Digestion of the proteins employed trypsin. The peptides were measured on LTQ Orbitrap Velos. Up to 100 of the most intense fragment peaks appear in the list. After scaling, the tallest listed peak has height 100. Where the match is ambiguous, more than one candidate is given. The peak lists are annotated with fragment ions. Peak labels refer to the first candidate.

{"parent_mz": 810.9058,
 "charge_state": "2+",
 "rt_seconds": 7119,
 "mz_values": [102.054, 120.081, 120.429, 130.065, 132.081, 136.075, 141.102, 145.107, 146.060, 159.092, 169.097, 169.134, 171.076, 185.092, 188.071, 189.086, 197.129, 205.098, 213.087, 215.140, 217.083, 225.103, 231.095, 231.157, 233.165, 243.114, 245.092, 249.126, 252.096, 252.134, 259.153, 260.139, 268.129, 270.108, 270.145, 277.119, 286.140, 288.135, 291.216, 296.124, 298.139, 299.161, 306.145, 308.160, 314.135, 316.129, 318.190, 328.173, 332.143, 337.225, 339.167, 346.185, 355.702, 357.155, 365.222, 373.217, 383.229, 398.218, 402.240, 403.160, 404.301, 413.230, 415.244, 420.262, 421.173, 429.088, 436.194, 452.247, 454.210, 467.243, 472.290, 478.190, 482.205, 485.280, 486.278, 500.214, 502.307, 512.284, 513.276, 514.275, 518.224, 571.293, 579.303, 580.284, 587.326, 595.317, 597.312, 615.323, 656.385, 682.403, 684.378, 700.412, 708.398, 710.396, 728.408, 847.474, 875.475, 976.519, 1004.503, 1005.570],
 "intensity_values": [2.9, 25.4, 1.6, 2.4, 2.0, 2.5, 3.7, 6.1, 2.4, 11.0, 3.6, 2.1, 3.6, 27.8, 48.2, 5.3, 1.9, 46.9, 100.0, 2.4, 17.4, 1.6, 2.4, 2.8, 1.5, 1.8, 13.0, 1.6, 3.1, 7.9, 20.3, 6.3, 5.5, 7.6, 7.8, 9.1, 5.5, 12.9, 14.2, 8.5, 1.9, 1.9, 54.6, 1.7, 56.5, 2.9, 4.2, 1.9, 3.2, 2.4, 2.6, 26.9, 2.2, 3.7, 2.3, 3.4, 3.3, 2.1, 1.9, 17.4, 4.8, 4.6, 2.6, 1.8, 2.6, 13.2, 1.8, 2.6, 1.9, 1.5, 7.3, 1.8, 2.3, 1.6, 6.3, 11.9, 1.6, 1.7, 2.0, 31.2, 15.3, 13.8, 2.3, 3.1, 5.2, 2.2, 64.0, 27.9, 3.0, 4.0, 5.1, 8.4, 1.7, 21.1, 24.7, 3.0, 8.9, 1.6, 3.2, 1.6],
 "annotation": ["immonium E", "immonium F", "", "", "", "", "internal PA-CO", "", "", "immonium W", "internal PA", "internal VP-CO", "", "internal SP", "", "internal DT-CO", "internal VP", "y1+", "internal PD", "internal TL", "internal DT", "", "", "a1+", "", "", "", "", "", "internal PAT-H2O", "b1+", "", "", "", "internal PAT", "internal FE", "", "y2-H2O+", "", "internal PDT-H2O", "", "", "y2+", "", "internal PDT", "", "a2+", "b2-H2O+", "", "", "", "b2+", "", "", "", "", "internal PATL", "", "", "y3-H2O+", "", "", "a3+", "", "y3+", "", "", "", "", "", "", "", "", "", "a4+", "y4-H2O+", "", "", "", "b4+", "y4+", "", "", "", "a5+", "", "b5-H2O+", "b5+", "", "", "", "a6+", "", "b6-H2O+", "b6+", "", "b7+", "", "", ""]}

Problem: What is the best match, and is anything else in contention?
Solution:
1) (+144.10)-NSPATLFEVPDTW, 99%

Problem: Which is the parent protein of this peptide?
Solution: Poly(A)-specific ribonuclease PARN (PARN, O95453), residues 627 to 639.